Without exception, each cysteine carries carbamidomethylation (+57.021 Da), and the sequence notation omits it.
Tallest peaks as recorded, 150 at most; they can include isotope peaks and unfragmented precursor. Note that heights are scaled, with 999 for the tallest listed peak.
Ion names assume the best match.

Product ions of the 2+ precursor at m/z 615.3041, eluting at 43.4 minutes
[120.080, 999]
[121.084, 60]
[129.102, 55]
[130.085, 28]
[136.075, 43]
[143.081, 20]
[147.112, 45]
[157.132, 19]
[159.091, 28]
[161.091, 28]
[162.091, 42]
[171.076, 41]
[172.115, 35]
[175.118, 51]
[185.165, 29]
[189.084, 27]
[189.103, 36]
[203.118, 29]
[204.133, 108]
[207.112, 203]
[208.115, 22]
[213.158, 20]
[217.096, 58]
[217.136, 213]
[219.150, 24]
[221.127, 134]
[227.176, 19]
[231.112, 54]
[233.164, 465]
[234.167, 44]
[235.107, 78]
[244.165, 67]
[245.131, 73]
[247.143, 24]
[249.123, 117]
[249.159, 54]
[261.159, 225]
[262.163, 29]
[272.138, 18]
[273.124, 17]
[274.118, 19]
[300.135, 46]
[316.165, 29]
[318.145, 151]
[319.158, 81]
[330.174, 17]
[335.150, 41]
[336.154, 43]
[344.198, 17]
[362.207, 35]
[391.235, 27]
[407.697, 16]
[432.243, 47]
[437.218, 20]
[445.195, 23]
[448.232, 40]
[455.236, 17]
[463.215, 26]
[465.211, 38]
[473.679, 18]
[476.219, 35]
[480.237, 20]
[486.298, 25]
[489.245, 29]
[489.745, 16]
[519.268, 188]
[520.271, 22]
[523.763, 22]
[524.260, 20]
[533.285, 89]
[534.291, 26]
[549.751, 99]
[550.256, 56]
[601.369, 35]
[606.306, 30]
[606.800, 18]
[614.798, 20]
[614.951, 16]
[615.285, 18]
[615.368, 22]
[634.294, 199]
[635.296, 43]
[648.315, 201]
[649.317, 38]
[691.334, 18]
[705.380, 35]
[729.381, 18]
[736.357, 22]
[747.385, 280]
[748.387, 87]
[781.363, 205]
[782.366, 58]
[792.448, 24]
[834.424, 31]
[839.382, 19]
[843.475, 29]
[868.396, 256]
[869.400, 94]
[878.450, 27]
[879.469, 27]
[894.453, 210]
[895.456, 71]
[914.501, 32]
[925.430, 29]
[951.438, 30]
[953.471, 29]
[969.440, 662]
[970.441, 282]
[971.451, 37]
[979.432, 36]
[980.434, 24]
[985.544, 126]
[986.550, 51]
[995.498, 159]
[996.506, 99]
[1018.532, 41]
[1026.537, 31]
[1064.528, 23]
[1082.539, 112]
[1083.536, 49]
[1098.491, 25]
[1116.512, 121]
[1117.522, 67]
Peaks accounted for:
- F immonium, 120.080
- F immonium+i, 121.084
- internal TS-CO, 161.091
- internal TS-H2O, 171.076
- y1, 175.118
- internal TS, 189.084
- internal SF-CO, 207.112
- internal SF-CO+i, 208.115
- internal SF-H2O, 217.096
- internal FT-CO, 221.127
- internal FT-H2O, 231.112
- a2, 233.164
- a2+i, 234.167
- internal SF, 235.107
- internal FT, 249.123
- b2, 261.159
- b2+i, 262.163
- internal IC, 274.118
- internal FTS-H2O, 318.145
- y2, 335.150
- internal FTS, 336.154
- b3-H2O, 344.198
- b3, 362.207
- y3, 448.232
- y8-H2O^2, 476.219
- y4, 519.268
- y4+i, 520.271
- y9-H2O^2, 549.751
- y9-H2O^2+i, 550.256
- y5, 634.294
- y5+i, 635.296
- y6, 781.363
- y6+i, 782.366
- y7, 868.396
- y7+i, 869.400
- y8-H2O, 951.438
- y8, 969.440
- y8+i, 970.441
- y8+2i, 971.451
- y9-H2O, 1098.491
- y9, 1116.512
- y9+i, 1117.522
First choice: IFTSFDAICR
Estimated confidence: 99%
Formula: C55H84N14O16S; Calculated mass: 1228.5910 Da; Mass error: +2.1 ppm; Share of listed intensity explained: 59%; From protein: Lipoprotein (C01G6.3, Q17572); Organism: Caenorhabditis elegans; Order not shown by the fragments: none

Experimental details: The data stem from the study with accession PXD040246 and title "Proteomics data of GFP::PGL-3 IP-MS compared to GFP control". In terms of species, the sample is from Caenorhabditis elegans. Recorded for this sample: material: embryos; treatment: heat stress (26 °C); extract: GFP-Trap immunoprecipitation. Cleaved with trypsin. Mass spectrometer Orbitrap Exploris 480, fragmentation HCD.